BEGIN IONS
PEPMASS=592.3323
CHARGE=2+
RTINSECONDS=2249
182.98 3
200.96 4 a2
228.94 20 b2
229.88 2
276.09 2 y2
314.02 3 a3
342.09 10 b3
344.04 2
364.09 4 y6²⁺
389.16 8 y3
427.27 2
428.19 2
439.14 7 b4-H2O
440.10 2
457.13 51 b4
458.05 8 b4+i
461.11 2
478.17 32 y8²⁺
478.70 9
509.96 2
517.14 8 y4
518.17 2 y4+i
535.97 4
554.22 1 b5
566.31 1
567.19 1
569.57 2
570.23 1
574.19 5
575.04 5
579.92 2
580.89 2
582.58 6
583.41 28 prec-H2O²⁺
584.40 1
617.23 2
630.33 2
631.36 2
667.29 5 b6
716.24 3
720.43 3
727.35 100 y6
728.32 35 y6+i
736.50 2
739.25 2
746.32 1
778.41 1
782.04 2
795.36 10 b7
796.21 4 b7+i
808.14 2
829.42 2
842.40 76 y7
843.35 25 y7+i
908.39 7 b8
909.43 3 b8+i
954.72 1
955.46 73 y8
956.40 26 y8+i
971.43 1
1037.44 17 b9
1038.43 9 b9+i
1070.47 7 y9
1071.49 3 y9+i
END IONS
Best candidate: LDIDPLQLEK
Conf.: 0.50
Alternative assignments: IDIDPLQLEK - 0.50
Leucine and isoleucine cannot be told apart here.
Measured neutral mass: 1182.650 Da

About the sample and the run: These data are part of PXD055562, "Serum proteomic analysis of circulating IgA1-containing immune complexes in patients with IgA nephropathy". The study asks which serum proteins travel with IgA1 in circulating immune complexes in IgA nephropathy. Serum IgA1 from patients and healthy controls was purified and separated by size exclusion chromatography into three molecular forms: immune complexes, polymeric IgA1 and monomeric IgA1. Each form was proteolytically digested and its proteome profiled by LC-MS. Sample details: organism: Homo sapiens; material: blood serum; extract: polymeric IgA1 fraction. Enzyme: trypsin. Acquisition was done on LTQ Orbitrap Velos. Expect fragment mass errors of up to 0.5 m/z.